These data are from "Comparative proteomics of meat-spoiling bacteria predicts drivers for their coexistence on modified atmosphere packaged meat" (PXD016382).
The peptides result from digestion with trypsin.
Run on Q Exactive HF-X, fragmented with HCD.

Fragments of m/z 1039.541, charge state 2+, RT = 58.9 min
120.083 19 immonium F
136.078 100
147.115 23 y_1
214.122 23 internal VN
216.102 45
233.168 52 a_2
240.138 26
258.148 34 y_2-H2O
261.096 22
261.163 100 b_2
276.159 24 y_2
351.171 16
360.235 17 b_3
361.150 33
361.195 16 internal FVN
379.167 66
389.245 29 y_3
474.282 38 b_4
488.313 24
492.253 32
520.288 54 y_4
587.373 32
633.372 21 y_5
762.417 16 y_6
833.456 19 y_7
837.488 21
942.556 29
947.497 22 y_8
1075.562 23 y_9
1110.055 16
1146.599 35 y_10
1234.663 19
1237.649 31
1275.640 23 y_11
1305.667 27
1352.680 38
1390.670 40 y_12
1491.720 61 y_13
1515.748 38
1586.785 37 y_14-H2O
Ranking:
1. IFVNLTDEAQNAEIMIEK	0.99
Modified residues: none
Chemical formula: C91H148N22O31S
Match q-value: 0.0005
Taxon: Brochothrix thermosphacta
Residues whose order the peaks leave open: I1-F2